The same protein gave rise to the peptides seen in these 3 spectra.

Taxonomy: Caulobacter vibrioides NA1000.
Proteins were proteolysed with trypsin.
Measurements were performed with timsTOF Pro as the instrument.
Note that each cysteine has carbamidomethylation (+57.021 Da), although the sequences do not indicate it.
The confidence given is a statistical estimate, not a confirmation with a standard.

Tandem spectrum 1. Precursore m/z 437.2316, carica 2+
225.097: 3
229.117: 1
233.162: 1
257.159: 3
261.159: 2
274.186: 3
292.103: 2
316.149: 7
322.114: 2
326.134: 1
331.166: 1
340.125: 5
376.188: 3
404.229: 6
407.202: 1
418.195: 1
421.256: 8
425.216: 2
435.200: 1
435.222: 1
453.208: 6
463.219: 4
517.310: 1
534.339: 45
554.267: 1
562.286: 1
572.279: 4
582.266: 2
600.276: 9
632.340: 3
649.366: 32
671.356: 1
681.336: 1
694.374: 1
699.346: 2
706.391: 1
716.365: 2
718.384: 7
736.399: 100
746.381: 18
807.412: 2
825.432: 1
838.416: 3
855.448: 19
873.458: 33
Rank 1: HSDLFVR
Match confidence: high
Annotation: 225.097 (b2), 229.117 (int DL), 257.159 (y2-17), 261.159 (int LF), 274.186 (y2), 316.149 (int SDL), 322.114 (b3-18), 340.125 (b3), 376.188 (int DLF), 404.229 (y3-17), 421.256 (y3), 425.216 (a4), 435.200 (b4-18), 453.208 (b4), 463.219 (int SDLF), 517.310 (y4-17), 534.339 (y4), 572.279 (a5), 582.266 (b5-18), 600.276 (b5), 632.340 (y5-17), 649.366 (y5), 681.336 (b6-18), 699.346 (b6), 718.384 (y6-18), 736.399 (y6), 873.458 (prec)

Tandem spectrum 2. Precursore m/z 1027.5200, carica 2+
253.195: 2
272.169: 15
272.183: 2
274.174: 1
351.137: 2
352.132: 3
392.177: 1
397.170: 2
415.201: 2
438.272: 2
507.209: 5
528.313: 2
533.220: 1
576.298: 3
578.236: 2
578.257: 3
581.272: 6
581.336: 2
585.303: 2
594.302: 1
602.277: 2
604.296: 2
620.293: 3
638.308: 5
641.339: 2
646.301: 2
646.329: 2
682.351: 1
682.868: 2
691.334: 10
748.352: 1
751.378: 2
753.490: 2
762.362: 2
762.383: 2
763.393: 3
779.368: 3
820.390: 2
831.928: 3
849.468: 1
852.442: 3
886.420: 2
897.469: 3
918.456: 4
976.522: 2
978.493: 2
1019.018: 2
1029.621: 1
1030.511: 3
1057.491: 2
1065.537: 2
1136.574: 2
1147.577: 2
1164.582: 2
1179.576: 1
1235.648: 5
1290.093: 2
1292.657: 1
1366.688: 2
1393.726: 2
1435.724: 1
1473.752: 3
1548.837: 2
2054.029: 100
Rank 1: DYLDLAAGVAVNTLGHGDPR
Match confidence: high
Annotation: 272.169 (y2), 392.177 (b3), 507.209 (b4), 581.272 (y5), 602.277 (b5-18), 620.293 (b5), 638.308 (y6), 682.351 (y14^2), 691.334 (b6), 751.378 (y7), 762.362 (b7), 831.928 (y17^2), 852.442 (y8), 918.456 (b9), 1019.018 (prec-17^2), 1065.537 (y10), 1136.574 (y11), 1235.648 (y12), 1292.657 (y13), 1473.752 (b15), 2054.029 (prec)

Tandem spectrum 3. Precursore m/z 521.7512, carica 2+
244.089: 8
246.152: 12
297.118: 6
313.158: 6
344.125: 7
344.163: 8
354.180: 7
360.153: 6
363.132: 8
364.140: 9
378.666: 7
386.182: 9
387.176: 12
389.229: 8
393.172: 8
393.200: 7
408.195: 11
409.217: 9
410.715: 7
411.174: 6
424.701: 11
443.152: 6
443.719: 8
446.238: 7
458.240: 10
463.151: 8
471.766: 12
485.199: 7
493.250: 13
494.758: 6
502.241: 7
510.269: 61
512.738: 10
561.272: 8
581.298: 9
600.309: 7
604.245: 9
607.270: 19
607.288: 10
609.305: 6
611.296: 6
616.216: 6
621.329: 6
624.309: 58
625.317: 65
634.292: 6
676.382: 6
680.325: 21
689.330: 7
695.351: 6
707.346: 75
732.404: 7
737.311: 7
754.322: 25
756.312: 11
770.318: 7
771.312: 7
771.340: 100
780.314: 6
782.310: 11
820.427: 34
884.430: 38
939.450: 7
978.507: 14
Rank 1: SALM[+15.9949]NTYAR
Match confidence: high
Annotation: 246.152 (y2), 354.180 (y6-64^2), 363.132 (int M[+15.9949]NT), 386.182 (y6^2), 409.217 (y3), 493.250 (y4-17), 510.269 (y4), 512.738 (prec-18^2), 607.288 (y5-17), 624.309 (y5), 634.292 (b6), 707.346 (y6-64), 754.322 (y6-17), 771.340 (y6), 780.314 (b7-17), 820.427 (y7-64), 884.430 (y7)

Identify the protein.
Acetylornithine aminotransferase 1 (argD1, Q9AAL3).

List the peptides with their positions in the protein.
SALMNTYAR (2-10), DYLDLAAGVAVNTLGHGDPR (30-49), HSDLFVR (316-322).

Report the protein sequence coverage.
9% (36 of 392 residues).